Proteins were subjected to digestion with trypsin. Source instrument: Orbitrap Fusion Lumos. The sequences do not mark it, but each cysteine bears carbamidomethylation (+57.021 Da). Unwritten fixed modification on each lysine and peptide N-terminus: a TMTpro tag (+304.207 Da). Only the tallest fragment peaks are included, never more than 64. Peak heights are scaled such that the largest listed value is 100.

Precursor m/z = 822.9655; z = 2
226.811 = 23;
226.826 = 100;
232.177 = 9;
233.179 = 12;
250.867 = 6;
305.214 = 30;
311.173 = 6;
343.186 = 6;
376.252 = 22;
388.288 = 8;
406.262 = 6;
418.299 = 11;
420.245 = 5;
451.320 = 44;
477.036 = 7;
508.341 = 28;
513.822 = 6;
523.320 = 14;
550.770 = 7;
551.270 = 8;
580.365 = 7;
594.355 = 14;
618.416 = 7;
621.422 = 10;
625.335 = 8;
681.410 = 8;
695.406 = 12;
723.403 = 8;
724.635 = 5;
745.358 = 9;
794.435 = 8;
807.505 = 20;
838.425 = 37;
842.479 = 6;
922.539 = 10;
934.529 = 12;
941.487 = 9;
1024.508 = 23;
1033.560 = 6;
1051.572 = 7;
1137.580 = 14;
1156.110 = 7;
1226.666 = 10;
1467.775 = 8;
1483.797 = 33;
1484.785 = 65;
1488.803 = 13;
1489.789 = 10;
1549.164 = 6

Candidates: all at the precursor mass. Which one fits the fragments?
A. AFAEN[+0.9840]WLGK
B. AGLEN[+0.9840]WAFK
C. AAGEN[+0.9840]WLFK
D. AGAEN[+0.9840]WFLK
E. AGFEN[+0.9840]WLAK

Option A: AFAEN[+0.9840]WLGK.

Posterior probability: 0.99
Peak labels: 451.320 = y1 | 508.341 = y2 | 621.422 = y3 | 807.505 = y4 | 922.539 = y5 | 1051.572 = y6 | 376.252 = b1 | 523.320 = b2 | 594.355 = b3 | 723.403 = b4 | 838.425 = b5 | 1024.508 = b6 | 1137.580 = b7 | 1033.560 = y6-H2O | 695.406 = a4 | 305.214 = tag ion